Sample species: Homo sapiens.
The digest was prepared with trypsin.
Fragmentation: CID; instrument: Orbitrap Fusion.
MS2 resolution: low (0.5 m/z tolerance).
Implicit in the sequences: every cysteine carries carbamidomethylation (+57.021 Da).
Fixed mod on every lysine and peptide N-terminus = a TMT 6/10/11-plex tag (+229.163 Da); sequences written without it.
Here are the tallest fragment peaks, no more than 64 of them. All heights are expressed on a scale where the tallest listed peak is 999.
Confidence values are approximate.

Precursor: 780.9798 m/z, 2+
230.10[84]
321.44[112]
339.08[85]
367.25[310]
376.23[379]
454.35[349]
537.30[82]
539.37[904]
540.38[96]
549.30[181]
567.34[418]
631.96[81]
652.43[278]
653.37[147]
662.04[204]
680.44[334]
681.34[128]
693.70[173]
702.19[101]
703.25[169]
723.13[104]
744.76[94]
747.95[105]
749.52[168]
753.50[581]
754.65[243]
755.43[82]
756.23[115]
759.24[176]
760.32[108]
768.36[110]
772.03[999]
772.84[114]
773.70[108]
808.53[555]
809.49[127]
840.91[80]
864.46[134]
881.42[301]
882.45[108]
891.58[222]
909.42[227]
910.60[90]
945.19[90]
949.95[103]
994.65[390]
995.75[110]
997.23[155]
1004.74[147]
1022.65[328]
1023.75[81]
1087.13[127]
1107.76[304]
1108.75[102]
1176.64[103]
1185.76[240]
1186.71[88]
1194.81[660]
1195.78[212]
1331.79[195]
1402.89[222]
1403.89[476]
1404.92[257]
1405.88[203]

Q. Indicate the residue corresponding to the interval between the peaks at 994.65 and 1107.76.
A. With a residue mass of 113.08, leucine or isoleucine (L/I) matches the gap of 113.11.

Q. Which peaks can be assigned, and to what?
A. b1 = 367.25 | y1 = 376.23 | b2 = 454.35 | y2 or a3 = 539.37 | b3-H2O = 549.30 | b3 = 567.34 | y3 = 652.43 | y3 13C = 653.37 | b4 = 680.44 | b4 13C = 681.34 | y4 = 753.50 | y4 13C = 754.65 | p-H2O++ = 772.03 | b5 = 808.53 | b5 13C = 809.49 | y5 = 881.42 | y5 13C = 882.45 | b6-H2O = 891.58 | b6 = 909.42 | b6 13C = 910.60 | y6 = 994.65 | y6 13C = 995.75 | b7 = 1022.65 | b7 13C = 1023.75 | y7 = 1107.76 | y7 13C = 1108.75 | b8 = 1185.76 | b8 13C = 1186.71 | y8 = 1194.81 | y8 13C = 1195.78

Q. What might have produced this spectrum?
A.
1. HSLLQTLYK (near certain)

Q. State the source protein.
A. Ran GTPase-activating protein 1 (RANGAP1, P46060), residues 578 to 586.

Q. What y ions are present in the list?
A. y1, y3, y4, y5, y6, y7 and y8.